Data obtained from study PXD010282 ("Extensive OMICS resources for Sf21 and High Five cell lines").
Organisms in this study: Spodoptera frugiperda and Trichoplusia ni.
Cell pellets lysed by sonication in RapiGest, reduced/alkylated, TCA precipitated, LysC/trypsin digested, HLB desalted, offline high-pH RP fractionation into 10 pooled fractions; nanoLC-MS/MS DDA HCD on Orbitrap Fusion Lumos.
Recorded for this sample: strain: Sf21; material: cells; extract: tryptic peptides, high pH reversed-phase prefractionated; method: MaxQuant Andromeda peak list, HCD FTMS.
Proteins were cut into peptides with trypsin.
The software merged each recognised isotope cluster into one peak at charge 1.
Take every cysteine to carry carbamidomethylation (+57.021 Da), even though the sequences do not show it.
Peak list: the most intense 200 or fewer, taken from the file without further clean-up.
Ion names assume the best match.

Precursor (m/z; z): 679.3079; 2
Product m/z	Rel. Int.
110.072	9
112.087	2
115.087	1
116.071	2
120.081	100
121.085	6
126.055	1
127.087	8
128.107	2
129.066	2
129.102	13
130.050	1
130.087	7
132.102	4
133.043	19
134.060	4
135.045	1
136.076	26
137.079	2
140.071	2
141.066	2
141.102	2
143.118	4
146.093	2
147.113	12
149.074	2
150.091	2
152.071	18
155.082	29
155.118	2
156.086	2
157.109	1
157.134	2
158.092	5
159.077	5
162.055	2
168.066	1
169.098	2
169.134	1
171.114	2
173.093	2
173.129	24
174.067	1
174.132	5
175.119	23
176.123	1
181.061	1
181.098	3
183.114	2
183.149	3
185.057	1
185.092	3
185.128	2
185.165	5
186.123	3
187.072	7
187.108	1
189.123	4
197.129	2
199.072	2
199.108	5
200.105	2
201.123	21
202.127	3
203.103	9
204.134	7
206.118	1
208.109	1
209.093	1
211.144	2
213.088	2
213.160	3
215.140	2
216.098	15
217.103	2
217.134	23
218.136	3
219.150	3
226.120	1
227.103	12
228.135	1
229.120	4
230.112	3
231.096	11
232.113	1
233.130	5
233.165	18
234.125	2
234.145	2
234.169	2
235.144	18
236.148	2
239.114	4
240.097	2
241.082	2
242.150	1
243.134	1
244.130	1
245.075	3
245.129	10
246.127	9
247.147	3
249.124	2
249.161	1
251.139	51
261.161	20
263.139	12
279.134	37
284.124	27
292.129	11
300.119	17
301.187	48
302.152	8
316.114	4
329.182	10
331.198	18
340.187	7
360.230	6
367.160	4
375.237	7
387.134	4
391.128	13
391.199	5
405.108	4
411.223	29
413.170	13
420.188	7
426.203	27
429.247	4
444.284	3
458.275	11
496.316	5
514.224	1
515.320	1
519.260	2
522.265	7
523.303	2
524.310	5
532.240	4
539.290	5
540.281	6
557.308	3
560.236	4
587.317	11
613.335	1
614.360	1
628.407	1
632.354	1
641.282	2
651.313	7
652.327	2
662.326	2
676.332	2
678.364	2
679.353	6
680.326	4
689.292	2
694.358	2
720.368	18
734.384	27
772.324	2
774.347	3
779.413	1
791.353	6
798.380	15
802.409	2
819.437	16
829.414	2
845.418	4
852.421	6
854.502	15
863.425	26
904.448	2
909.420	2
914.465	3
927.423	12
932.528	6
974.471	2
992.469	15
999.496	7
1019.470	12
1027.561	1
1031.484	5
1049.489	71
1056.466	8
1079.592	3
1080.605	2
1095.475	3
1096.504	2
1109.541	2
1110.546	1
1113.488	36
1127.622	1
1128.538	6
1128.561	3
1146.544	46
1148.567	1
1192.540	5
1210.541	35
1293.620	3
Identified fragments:
ion	m/z
y1	175.119
y3	375.237
y4	522.265
y5	651.313
y6	798.380
y7	927.423
y8	1056.466
y9	1113.488
y10	1210.541
b2	245.129
b3	302.152
b5	560.236
y1-H2O	157.109
y1-NH3	158.092
y4-CH4SO	458.275
y5-CH4SO	587.317
y6-CH4SO	734.384
y7-CH4SO	863.425
y7-H2O	909.420
y8-CH4SO	992.469
y9-CH4SO	1049.489
y9-H2O	1095.475
y10-CH4SO	1146.544
y10-H2O	1192.540
b6-H2O	689.292
a2	217.134
a5	532.240
int(PGE)	284.124
int(GEE)	316.114
int(PGEE)	413.170
immonium R-NH3	112.087
immonium F	120.081
immonium F M+1	121.085
y1 M+1	176.123
a2 M+1	218.136
Proposed peptide: FPGEEFEM[Oxidation]SLR
Confidence: 99%
Formula: C60H88N14O20S | Calculated mass: 1356.6020 Da | Error: -0.6 ppm | Matched intensity: 37% | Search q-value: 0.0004 | Measured neutral mass: 1356.601 Da | Residues whose order the peaks leave open: S9-L10